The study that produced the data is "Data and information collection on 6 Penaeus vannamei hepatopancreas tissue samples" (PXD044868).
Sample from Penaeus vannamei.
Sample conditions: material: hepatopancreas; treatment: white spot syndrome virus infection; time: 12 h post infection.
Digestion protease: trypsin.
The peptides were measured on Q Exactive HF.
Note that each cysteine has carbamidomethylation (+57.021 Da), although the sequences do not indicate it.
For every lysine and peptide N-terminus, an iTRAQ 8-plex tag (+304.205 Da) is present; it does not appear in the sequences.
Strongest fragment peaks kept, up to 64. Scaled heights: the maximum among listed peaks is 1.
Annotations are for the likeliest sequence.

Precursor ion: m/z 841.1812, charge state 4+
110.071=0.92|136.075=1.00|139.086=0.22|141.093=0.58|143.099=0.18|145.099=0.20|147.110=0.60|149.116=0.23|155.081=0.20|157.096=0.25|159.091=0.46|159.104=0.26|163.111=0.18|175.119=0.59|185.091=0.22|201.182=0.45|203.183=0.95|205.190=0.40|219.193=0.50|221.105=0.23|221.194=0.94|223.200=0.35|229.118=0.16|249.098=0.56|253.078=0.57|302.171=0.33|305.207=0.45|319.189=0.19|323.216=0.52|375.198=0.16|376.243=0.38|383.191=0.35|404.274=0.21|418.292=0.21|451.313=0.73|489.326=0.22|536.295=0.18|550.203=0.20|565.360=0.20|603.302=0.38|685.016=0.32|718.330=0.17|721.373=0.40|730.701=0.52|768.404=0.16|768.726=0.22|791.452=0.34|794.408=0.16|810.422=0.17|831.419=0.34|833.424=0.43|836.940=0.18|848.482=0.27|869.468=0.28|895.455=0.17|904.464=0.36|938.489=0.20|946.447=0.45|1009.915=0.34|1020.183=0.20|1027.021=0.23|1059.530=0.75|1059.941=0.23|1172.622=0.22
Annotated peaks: y1+ +R (175.12) | y3+ +AE (375.20) | y5+ +VE (603.30) | y6+ +D (718.33) | y7+ +L (831.42) | y8+ +D (946.45) | y9+ +L (1059.53) | y10+ +L (1172.62) | b3+ +SGS (536.30) | b14++ (1027.02) | b14+++ (685.02) | b15+++ +H (730.70) | b16+++ +L (768.40) | b23+++ (1020.18) | b12-NH3++ (904.46) | p-NH3++++ (836.94) | immonium H (110.07) | immonium Y (136.08)
Call: SGSPYGGDKEHTLDHLLDLDVEAER
Confidence: high, 90%
PTMs: only the fixed ones | Elemental formula: C131[13C]14H229N39[15N]2O50 | Theoretical neutral mass: 3360.7047 Da | Mass error: -2.7 ppm | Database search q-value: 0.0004 | From protein: FAD-binding PCMH-type domain-containing protein (C7M84_017304, A0A3R7PZQ0) | Protein positions: 699-723